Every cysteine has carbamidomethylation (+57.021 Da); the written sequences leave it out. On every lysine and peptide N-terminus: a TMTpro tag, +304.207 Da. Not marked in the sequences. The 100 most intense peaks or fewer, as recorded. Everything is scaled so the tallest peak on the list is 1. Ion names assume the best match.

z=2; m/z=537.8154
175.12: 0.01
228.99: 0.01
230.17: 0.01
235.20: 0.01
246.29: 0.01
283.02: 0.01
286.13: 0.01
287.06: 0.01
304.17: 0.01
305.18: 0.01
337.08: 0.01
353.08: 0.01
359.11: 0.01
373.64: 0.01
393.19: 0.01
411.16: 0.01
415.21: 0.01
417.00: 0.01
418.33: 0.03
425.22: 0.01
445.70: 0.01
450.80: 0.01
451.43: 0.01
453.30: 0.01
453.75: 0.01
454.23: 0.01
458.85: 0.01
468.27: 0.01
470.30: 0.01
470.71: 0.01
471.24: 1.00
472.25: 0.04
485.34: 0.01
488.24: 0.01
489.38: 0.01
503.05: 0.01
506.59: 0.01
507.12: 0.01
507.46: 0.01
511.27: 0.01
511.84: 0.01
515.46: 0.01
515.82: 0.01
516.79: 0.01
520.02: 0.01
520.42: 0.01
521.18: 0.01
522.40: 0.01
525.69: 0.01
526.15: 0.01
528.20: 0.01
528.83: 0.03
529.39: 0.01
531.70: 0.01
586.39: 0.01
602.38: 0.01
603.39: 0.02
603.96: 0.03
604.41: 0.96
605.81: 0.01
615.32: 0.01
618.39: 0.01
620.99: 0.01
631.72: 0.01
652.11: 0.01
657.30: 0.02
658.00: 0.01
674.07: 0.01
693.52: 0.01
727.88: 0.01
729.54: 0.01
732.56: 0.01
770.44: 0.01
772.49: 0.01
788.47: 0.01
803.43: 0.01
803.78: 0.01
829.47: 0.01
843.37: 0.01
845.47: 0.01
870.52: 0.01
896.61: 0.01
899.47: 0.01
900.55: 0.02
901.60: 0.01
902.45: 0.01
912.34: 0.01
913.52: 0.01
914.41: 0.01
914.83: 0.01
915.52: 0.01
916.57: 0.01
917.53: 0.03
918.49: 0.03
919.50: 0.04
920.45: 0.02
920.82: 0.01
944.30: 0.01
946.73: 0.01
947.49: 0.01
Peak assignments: 471.24 = y5; 418.33 = b1 +L; 604.41 = b3 +AD; 900.55 = b7; 528.83 = prec-H2O++; 472.25 = y5 13C; 901.60 = b7 13C
Best candidate: LADPAGAR
Reliability: 99%
Modified residues: only the fixed ones; Bonds covered: 3 of 7; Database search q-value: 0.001; Taxon: Streptomyces formicae; Neutral mass: 1073.616 Da; Order not fixed by the main ion series: A2-D3, P4-A7

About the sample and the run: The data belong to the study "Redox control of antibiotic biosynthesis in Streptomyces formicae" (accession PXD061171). Sampled organism(s): Streptomyces formicae. Sample conditions: material: whole-cell biomass; medium: SFM agar; time: 5 days growth. Enzymatic digestion was performed using trypsin. The measurements used Orbitrap Eclipse as the mass spectrometer and CID for fragmentation. The fragment scans are low resolution (about ±0.5 m/z).